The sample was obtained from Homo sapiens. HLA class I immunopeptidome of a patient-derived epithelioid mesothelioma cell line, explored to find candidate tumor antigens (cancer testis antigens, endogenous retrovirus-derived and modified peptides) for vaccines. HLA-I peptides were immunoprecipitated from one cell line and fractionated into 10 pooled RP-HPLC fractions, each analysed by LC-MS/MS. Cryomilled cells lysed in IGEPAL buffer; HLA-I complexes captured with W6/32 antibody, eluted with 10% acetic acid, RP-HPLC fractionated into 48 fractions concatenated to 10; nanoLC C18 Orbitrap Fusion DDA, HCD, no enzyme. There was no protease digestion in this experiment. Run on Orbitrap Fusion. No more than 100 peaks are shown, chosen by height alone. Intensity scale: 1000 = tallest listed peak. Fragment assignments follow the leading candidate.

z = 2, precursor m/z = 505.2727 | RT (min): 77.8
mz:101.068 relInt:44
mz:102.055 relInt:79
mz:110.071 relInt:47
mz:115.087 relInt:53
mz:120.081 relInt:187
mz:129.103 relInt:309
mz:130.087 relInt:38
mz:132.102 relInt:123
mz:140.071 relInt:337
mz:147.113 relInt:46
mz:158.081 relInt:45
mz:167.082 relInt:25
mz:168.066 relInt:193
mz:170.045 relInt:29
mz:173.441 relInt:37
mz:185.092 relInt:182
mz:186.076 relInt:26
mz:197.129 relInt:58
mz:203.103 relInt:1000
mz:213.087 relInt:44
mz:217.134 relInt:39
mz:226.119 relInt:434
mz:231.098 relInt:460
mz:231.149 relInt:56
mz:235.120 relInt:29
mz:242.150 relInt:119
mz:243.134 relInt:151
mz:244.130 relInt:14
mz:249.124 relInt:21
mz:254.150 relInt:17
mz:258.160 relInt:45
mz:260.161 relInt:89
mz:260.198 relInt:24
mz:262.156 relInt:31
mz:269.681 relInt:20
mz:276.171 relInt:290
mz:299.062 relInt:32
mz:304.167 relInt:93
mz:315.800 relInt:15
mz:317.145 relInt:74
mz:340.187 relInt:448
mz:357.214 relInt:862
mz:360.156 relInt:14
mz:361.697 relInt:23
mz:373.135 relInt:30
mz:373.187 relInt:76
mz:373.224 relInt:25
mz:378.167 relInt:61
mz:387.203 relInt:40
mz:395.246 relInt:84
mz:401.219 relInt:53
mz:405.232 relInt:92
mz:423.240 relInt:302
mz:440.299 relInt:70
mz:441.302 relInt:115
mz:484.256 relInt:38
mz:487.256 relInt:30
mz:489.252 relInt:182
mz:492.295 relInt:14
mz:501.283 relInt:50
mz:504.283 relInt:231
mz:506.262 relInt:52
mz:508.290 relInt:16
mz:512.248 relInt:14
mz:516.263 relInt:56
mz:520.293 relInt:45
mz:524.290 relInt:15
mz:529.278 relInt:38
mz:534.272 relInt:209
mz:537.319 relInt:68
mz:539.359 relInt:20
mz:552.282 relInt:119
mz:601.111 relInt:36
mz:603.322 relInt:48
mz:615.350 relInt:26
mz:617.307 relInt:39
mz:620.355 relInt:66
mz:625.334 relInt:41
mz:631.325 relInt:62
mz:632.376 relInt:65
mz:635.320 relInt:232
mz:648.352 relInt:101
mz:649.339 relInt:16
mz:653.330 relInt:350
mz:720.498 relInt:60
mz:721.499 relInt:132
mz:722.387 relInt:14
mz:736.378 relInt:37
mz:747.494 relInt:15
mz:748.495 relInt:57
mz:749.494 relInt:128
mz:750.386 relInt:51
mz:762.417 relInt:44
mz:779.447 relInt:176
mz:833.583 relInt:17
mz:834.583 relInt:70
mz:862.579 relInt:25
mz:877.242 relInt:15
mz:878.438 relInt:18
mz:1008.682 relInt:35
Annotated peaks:
E immonium 102.055
F immonium 120.081
y1 132.102
a2 203.103
b2-H2O 213.087
internal-PQ 226.119
b2 231.098
y2-H2O 242.150
y2-NH3 243.134
y2 260.161
internal-FK 276.171
y3-NH3 340.187
y3 357.214
b3-H2O 360.156
internal-FPQ 373.187
internal-KFP 373.224
b3 378.167
internal-FKF 423.240
y4-NH3 487.256
internal-KFPQ 501.283
internal-FKFP 520.293
internal-EFKF 552.282
y5-NH3 615.350
a5 625.334
y5 632.376
b5-H2O 635.320
b5 653.330
a6 722.387
b6 750.386
y6-NH3 762.417
y6 779.447
b7 878.438
Top candidate: TEFKFPQI
Posterior probability: 99%
Calculated mass: 1008.5280 Da
Precursor mass error: +2.8 ppm